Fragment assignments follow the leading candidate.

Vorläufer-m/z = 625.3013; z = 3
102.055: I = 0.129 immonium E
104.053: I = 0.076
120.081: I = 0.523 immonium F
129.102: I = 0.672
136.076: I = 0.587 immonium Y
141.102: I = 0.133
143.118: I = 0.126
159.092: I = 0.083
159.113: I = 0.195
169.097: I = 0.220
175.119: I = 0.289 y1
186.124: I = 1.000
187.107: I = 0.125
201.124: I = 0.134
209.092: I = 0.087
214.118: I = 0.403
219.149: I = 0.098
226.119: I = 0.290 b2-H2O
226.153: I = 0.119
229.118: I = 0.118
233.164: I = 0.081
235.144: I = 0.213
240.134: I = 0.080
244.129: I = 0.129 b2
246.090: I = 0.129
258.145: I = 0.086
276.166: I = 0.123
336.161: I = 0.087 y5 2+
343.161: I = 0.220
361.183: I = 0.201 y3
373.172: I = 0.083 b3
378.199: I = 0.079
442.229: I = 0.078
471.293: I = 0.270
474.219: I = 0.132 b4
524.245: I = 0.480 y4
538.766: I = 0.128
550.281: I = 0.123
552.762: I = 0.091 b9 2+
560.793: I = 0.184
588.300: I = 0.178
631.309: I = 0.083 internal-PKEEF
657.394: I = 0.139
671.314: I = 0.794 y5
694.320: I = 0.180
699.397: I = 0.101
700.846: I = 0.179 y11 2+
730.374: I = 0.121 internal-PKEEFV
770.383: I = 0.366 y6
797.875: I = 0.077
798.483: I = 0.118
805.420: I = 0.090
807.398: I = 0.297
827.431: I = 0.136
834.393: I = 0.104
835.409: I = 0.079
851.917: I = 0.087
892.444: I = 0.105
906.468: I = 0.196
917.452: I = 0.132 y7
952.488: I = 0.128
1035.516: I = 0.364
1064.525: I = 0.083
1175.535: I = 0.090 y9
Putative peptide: DKETPKEEFVFYADR
Estimated probability: 0.99
PTMs: none; Elemental formula: C85H124N20O28; Theoretical neutral mass: 1872.8894 Da; Bonds covered: 10 of 14; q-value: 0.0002; Protein's organism: Toxoplasma gondii; Order not shown by the fragments: D1-K2, P5-K6, A13-D14

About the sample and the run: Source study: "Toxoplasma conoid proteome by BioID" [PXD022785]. This one is from Toxoplasma gondii RH. The study sought to identify conoid-associated proteins in Toxoplasma gondii tachyzoites by proximity biotinylation (BioID). Three apical bait proteins (SAS6L, RNG2, MORN3) were fused to the biotin ligase BirA*, and streptavidin-enriched proteins were compared with those from the untagged parental line by label-free spectral counting. About 2 billion tachyzoites given 150 µM biotin for 24 h, lysed in RIPA, streptavidin magnetic bead enrichment, on-bead trypsin digestion, C18 desalting; nano-UPLC C18 30-min gradient, Q Exactive DDA top-20 HCD, positive mode. Sample details: strain: RH Δku80 TATi; material: tachyzoites; treatment: biotin; dose: 150 µM; time: 24 h; medium: ED1 medium in human foreskin fibroblasts; extract: streptavidin pulldown. The proteins had been digested by trypsin. Mass spectrometer: Q Exactive.